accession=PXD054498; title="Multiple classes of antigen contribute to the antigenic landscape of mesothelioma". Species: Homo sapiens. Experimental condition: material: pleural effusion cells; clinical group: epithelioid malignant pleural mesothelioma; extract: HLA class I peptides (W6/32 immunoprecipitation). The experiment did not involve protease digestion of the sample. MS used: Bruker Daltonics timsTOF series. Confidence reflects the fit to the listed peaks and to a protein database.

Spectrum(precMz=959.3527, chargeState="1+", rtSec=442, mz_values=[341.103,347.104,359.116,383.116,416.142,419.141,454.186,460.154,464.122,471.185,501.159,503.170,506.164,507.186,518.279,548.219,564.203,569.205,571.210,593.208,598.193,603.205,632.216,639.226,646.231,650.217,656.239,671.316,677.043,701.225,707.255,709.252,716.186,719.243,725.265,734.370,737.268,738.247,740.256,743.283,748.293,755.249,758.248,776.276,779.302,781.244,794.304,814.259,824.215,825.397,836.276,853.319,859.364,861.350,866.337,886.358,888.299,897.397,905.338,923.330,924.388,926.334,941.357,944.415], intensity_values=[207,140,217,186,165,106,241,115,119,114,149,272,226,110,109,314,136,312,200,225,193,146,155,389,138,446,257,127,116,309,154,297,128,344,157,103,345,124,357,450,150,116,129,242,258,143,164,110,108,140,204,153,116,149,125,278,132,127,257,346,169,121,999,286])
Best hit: SESSDSGSGF
How sure: 99%
Alternative assignments: n/a
Elemental formula: C37H54N10O20
Theoretical neutral mass: 958.3516 Da
Explained intensity: 37%
Cleavages seen: 8 of 9
From protein: Interferon alpha-inducible protein 6 (IFI6, P09912)
Residues: 29-38
Taxon: Homo sapiens
Observed mass: 958.345 Da
Residues the ladder does not order: S1-E2
Peaks accounted for:
419.14	ESSD internal
454.19	y5
506.16	b5
569.21	y6
593.21	b6
632.22	b7-18
650.22	b7
656.24	y7
709.25	a8
719.24	b8-18
725.27	y8-18
737.27	b8
743.28	y8
776.28	b9-18
794.30	b9
941.36	parent-18